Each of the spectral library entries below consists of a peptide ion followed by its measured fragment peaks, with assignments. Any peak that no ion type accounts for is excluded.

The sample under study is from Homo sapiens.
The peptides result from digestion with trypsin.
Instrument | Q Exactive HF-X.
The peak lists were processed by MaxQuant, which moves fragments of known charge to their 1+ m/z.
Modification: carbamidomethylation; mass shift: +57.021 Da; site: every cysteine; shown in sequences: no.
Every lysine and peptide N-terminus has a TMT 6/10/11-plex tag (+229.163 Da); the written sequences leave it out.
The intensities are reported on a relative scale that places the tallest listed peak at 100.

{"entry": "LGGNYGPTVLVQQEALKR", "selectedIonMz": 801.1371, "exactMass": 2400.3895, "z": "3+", "mass_to_charge": [2401.399, 2059.147, 1668.000, 1610.979, 1313.809, 1200.727, 1101.657, 1088.594, 1084.632, 1070.583, 989.525, 973.601, 971.515, 791.425, 734.403, 716.498, 571.341, 343.254, 315.259, 230.170, 175.119, 136.076], "rel": [100, 8, 9, 7, 10, 8, 10, 7, 5, 9, 10, 6, 12, 20, 8, 8, 9, 7, 5, 33, 17, 5], "label": ["precursor", "y17", "y13", "y12", "y9", "y8", "y7", "b9", "y7-NH3", "b9-H2O", "b8", "y6", "b8-H2O", "b6", "b5", "y4", "b4", "b1", "a1", "tag ion", "y1", "immonium Y"]}
Match probability: 99%

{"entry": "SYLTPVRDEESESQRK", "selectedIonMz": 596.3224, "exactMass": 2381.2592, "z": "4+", "mass_to_charge": [2382.262, 1671.848, 1635.804, 1607.807, 1506.760, 1475.726, 1419.729, 1336.653, 1221.626, 963.540, 747.467, 694.399, 593.350, 581.323, 480.265, 376.275, 230.170, 102.055, 101.071], "rel": [100, 7, 4, 3, 3, 3, 3, 6, 3, 4, 7, 7, 6, 3, 6, 10, 25, 3, 3], "label": ["precursor", "y12-NH3", "b12", "a12", "b11", "y10-NH3", "b10", "y9", "y8", "y6", "y4", "b4", "b3", "b8(2+)", "b2", "y1", "tag ion", "immonium E", "immonium Q"]}
Match probability: 99%